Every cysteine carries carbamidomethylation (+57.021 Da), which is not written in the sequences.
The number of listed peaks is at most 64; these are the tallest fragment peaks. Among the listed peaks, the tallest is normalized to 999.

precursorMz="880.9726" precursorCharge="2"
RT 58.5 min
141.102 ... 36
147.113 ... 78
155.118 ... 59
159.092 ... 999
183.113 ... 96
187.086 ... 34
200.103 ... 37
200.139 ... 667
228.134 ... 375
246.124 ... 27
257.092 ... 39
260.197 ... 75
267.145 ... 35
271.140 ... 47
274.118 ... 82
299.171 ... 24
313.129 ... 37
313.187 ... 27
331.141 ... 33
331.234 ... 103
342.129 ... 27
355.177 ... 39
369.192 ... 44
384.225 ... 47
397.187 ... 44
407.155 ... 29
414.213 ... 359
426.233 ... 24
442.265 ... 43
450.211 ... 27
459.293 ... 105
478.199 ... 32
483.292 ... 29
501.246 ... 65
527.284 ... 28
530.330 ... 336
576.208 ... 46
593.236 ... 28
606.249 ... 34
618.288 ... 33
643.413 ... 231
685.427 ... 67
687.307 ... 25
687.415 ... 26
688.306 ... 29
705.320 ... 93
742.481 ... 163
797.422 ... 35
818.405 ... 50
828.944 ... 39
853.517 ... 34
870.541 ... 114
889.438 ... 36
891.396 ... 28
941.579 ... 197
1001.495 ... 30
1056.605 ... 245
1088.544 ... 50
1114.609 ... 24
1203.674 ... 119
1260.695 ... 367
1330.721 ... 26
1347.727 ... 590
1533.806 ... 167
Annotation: 147.11 (y1); 260.20 (y2); 331.23 (y3); 459.29 (y4); 530.33 (y5); 643.41 (y6); 742.48 (y7); 870.54 (y8); 941.58 (y9); 1056.61 (y10); 1203.67 (y11); 1260.70 (y12); 1347.73 (y13); 1533.81 (y14); 228.13 (b2); 414.21 (b3); 501.25 (b4); 891.40 (b8); 442.27 (y4-NH3); 853.52 (y8-NH3); 397.19 (b3-NH3); 688.31 (b6-NH3); 200.14 (a2); 200.10 (int. AQ); 246.12 (int. WS-CO); 271.14 (int. AQA); 274.12 (int. WS); 299.17 (int. AQV); 313.13 (int. WSG-H2O); 313.19 (int. IAQ); 331.14 (int. WSG); 384.23 (int. IAQA); 407.16 (int. SGFD); 159.09 (immonium W)
Putative peptide: NLWSGFDAQVIAQALK [0.99]
PTMs: none
Calculated monoisotopic mass: 1759.9257 Da
Mass error: +2.8 ppm
Cleavages seen: 14 of 15
Precursor neutral mass: 1759.931 Da
Stretches of unproven order: N1-L2

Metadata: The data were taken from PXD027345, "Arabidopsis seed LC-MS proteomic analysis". The origin of the sample is Arabidopsis thaliana. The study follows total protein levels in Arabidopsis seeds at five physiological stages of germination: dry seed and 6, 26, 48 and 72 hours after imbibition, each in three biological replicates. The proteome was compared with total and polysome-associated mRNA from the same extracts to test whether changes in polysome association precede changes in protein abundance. Sample details: strain: Columbia-0; material: germinating seeds; genotype: wild type; extract: total protein, chloroform/methanol precipitation, tryptic digest. Digestion was done with trypsin. MS instrument: Q Exactive HF | fragmentation: HCD.